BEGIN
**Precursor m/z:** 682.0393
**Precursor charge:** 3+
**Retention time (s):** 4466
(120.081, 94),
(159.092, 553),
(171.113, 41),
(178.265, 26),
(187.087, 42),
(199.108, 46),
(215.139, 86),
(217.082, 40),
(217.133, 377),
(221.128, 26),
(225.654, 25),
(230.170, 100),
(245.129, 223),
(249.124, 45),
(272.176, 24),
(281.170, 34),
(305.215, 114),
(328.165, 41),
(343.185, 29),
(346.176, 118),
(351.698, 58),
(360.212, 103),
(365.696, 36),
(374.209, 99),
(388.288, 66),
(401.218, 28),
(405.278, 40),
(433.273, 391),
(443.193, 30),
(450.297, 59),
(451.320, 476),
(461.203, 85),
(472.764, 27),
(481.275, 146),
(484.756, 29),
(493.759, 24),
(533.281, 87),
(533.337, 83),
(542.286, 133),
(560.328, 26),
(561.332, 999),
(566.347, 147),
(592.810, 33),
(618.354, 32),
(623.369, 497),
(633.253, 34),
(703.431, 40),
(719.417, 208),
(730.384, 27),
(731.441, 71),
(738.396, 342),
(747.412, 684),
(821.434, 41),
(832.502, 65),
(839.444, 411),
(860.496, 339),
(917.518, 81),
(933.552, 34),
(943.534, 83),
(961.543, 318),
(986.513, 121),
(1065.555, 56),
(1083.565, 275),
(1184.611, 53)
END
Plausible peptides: {"(tmtpro)-QQWITPFTN(deam)GDK(tmtpro)": 0.99}
Mods: a TMTpro tag on the N-terminus, deamidation on N9 and a TMTpro tag on K12; Bond coverage: 11 of 11; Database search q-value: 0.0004; Residues the ladder does not order: none
Peak assignments:
m/z 451.320: y1+
m/z 566.347: y2+
m/z 623.369: y3+
m/z 738.396: y4+
m/z 839.444: y5+
m/z 986.513: y6+
m/z 493.759: y6++
m/z 1083.565: y7+
m/z 542.286: y7++
m/z 1184.611: y8+
m/z 592.810: y8++
m/z 433.273: b1+
m/z 561.332: b2+
m/z 747.412: b3+
m/z 860.496: b4+
m/z 961.543: b5+
m/z 821.434: y5-H2O+
m/z 484.756: y6-H2O++
m/z 1065.555: y7-H2O+
m/z 533.281: y7-H2O++
m/z 730.384: b3-NH3+
m/z 943.534: b5-H2O+
m/z 405.278: a1+
m/z 533.337: a2+
m/z 719.417: a3+
m/z 832.502: a4+
m/z 933.552: a5+
m/z 171.113: internal TP-CO
m/z 199.108: internal TP
m/z 215.139: internal IT
m/z 217.082: internal TN(deam)
m/z 217.133: internal PF-CO
m/z 221.128: internal FT-CO
m/z 245.129: internal PF
m/z 249.124: internal FT
m/z 328.165: internal TPF-H2O
m/z 346.176: internal TPF
m/z 401.218: internal WIT
m/z 461.203: internal PFTN(deam)
m/z 633.253: internal PFTN(deam)GD
m/z 120.081: F immonium
m/z 159.092: W immonium
m/z 305.215: cleaved tag

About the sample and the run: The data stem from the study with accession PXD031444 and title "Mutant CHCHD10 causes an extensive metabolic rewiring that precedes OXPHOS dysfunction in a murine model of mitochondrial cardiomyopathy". Origin (species): Mus musculus. Conditions of this sample: material: heart. Protein digestion was performed with trypsin. Acquisition details: instrument Orbitrap Fusion Lumos, fragmentation HCD.